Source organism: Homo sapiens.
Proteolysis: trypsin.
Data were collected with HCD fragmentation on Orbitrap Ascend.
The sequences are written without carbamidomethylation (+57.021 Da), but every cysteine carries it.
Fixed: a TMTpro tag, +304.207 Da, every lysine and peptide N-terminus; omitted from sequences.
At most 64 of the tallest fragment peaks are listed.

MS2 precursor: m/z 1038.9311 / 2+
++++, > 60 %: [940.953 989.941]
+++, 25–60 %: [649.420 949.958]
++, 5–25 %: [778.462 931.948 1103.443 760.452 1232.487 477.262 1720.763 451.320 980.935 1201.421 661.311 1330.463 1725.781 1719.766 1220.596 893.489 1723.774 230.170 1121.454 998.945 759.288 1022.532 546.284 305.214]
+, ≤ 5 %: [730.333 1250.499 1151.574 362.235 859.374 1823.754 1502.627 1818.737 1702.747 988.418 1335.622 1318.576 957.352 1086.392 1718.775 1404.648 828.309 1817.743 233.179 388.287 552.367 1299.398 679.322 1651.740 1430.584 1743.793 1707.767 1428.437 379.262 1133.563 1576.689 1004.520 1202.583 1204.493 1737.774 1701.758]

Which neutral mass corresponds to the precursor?
M = (m/z − 1.00728) × 2 = 2075.848 Da.

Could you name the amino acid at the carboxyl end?
K = lysine.

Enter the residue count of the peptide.
Its length is 12 residues.

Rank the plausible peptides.
GDS(ph)DS(ph)EEDEPTK (0.99)

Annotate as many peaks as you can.
305.21 tag ion; 362.24 b1+; 451.32 y1+; 477.26 b2+; 546.28 b3-H3PO4+; 552.37 y2+; 649.42 y3+; 661.31 b4-H3PO4+; 759.29 b4+; 760.45 y4-H2O+; 778.46 y4+; 828.31 b5-H3PO4+; 893.49 y5+; 957.35 b6-H3PO4+; 989.94 p-H3PO4++; 1004.52 y6-H2O+; 1022.53 y6+; 1086.39 b7-H3PO4+; 1133.56 y7-H2O+; 1151.57 y7+; 1201.42 b8-H3PO4+; 1220.60 y8-H3PO4+; 1299.40 b8+; 1318.58 y8+; 1330.46 b9-H3PO4+; 1335.62 y9-H3PO4+; 1428.44 b9+; 1502.63 y10-H3PO4+

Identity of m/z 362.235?
That peak, m/z 362.235, is b1+: the first residue (G), charge 1+.

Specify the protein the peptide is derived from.
Proline-rich protein PRCC (PRCC, Q92733), residues 155 to 166.

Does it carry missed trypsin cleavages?
No missed sites.